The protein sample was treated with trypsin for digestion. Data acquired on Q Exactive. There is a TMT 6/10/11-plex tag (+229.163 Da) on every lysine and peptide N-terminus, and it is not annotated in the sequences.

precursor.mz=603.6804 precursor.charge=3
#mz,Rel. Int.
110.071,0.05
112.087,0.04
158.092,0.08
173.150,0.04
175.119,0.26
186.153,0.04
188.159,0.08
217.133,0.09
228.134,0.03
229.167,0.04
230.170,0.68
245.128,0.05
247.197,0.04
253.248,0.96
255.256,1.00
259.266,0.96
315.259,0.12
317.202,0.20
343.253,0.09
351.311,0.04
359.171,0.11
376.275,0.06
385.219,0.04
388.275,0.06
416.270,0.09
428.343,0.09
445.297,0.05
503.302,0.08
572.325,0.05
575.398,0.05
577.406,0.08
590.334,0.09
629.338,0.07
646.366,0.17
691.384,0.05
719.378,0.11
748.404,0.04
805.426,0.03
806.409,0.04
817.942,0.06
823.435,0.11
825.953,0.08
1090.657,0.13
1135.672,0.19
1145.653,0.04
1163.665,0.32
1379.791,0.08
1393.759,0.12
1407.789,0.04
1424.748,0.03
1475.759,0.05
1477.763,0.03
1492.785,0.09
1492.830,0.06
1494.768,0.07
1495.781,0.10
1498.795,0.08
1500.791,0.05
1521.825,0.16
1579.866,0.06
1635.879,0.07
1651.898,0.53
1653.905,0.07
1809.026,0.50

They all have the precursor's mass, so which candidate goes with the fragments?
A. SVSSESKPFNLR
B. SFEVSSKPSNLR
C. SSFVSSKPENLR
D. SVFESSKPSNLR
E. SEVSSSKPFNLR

Answer: A
Matching the b and y ions to the spectrum gives 14 for A, 5 for B, 5 for C, 7 for D and 10 for E.

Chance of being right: 0.99
Peak labels: 112.087 [imm(R-NH3)], 158.092 [y1-NH3], 175.119 [y1], 230.170 [cleaved tag], 317.202 [b1], 359.171 [internal PFN], 385.219 [y3-NH3], 388.275 [a2], 416.270 [b2], 503.302 [b3], 572.325 [b4-H2O], 590.334 [b4], 629.338 [y5-NH3], 646.366 [y5], 691.384 [a5], 719.378 [b5], 806.409 [b6], 1090.657 [y7], 1135.672 [a7], 1145.653 [b7-H2O], 1163.665 [b7], 1379.791 [a9], 1393.759 [y10], 1407.789 [b9], 1492.830 [y11], 1521.825 [b10], 1809.026 [prec]